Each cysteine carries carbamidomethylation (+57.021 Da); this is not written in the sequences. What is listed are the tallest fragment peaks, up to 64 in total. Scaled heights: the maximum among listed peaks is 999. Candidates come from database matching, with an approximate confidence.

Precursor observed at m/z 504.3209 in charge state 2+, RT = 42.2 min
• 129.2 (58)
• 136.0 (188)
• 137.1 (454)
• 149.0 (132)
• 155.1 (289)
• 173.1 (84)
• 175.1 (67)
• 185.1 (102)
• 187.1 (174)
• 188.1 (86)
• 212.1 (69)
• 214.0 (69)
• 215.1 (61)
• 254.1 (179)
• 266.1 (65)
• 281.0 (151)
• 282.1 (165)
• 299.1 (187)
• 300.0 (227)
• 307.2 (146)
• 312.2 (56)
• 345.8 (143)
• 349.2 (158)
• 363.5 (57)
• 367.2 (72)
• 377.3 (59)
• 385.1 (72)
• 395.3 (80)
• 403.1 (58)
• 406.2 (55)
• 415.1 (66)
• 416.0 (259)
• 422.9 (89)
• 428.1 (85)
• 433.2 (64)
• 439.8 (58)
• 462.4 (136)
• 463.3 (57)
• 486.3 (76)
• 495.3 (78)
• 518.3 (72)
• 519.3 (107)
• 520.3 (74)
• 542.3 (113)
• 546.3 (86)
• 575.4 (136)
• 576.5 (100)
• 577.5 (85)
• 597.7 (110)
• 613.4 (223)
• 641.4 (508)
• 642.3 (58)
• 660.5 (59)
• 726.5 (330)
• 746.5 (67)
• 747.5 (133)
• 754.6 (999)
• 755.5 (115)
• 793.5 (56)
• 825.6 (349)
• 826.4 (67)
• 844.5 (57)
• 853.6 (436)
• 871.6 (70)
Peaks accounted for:
  137.1 y1-H2O
  155.1 y1
  254.1 y2
  307.2 y5++
  377.3 b3-H2O
  395.3 b3
  495.3 prec-H2O++
  542.3 b4
  613.4 y5
  641.4 b5
  642.3 b5 isotope
  726.5 a6
  754.6 b6
  755.5 b6 isotope
  853.6 b7
Candidate peptides:
- LR[Label:13C(6)15N(4)]DFVLVK[Label:13C(6)15N(2)]	0.98
PTMs: a heavy SILAC label on R2 and a heavy SILAC label on K8
Elemental formula: C35[13C]12H80N6[15N]6O11
Monoisotopic mass: 1006.6294 Da
Mass error: -2.2 ppm
Intensity explained: 44%
Backbone bonds with an ion: 5 of 7
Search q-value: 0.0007
Source protein: Histone acetyltransferase type B catalytic subunit (HAT1, O14929)
Protein positions: 285-292
Neutral mass: 1006.627 Da

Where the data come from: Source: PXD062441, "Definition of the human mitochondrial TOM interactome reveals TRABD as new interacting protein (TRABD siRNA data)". Sample from Homo sapiens. Sample details: strain: HEK293 Flp-In T-REx; material: whole cell lysate; medium: SILAC DMEM high glucose with 10% dialyzed FBS; time: 72 h after siRNA transfection; silac mix: TRABD siRNA versus non-targeting siRNA. Digestion protease: trypsin. The peptide ions were fragmented by HCD; the mass spectrometer was Orbitrap Ascend. Fragment m/z values are accurate only to about 0.5.